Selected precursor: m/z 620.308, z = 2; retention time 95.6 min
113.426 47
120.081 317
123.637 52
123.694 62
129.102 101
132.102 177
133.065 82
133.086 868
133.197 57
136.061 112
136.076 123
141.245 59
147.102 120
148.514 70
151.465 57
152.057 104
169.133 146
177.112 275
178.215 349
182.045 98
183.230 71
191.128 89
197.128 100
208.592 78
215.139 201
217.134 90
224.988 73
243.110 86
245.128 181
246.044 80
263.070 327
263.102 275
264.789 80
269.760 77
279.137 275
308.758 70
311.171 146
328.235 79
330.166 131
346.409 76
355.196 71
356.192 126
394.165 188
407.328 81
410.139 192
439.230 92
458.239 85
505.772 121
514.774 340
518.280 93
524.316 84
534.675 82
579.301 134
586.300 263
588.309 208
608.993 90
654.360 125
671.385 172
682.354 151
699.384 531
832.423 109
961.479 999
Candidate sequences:
  FPVNQLFDM(+15.99)L [0.99]
Share of listed intensity explained: 45%
From protein: Exocyst complex component 6B (EXOC6B, Q9Y2D4)
Organism: Homo sapiens
Neutral mass: 1238.601 Da
Identified fragments:
113.426 47 ?
120.081 317 immonium F
123.637 52 ?
123.694 62 ?
129.102 101 ?
132.102 177 y1
133.065 82 ?
133.086 868 ?
133.197 57 ?
136.061 112 ?
136.076 123 ?
141.245 59 ?
147.102 120 ?
148.514 70 ?
151.465 57 ?
152.057 104 ?
169.133 146 ?
177.112 275 ?
178.215 349 ?
182.045 98 ?
183.230 71 ?
191.128 89 ?
197.128 100 ?
208.592 78 ?
215.139 201 y2-CH4SO
217.134 90 a2
224.988 73 ?
243.110 86 ?
245.128 181 b2
246.044 80 ?
263.070 327 ?
263.102 275 ?
264.789 80 ?
269.760 77 ?
279.137 275 y2
308.758 70 ?
311.171 146 int(PVN)
328.235 79 ?
330.166 131 y3-CH4SO
346.409 76 ?
355.196 71 ?
356.192 126 int(NQL)
394.165 188 y3
407.328 81 ?
410.139 192 int(FDM(+15.99))
439.230 92 int(PVNQ)
458.239 85 b4
505.772 121 ?
514.774 340 ?
518.280 93 ?
524.316 84 ?
534.675 82 ?
579.301 134 ?
586.300 263 b5
588.309 208 precursor-CH4SO 2+
608.993 90 ?
654.360 125 ?
671.385 172 a6
682.354 151 b6-NH3
699.384 531 b6
832.423 109 y7-CH4SO
961.479 999 b8

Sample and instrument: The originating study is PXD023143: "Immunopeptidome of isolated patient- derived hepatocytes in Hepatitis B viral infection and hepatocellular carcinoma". The sample under study is from Homo sapiens. Recorded for this sample: extract: HLA-I bound peptides (immunoprecipitation). These are peptides measured without any protease digest. The mass spectrometer used was Orbitrap Fusion Lumos, with HCD as the fragmentation method.